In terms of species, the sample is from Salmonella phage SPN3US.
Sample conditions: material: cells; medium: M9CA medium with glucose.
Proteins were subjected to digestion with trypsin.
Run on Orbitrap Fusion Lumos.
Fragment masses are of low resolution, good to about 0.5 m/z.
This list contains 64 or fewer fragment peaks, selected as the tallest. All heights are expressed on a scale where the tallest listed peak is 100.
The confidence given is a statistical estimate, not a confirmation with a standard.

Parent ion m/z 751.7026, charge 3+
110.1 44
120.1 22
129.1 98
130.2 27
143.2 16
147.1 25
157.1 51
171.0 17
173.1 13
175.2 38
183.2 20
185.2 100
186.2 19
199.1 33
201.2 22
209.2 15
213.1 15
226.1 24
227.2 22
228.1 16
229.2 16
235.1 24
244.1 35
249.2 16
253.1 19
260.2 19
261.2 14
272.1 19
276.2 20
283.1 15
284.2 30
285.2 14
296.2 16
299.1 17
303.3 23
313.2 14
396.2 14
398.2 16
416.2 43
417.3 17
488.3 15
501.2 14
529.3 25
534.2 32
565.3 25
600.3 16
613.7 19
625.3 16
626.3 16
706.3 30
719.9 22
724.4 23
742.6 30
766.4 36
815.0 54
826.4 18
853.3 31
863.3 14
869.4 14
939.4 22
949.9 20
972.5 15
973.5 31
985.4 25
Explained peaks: 175.2 [y1] | 276.2 [y2] | 534.2 [y4] | 706.3 [y6] | 853.3 [y7] | 766.4 [y14(2+)] | 815.0 [y15(2+)] | 949.9 [y18(2+)] | 985.4 [y19(2+)] | 185.2 [b2] | 284.2 [b3] | 625.3 [b7] | 157.1 [a2] | 110.1 [immonium H] | 120.1 [immonium F]
Plausible peptides:
  IAVAGVNPHAGENGLFGDEETR, probability 90%
Modified residues: none | Calculated mass: 2252.0822 Da | Share of listed intensity explained: 34% | Neutral mass: 2252.086 Da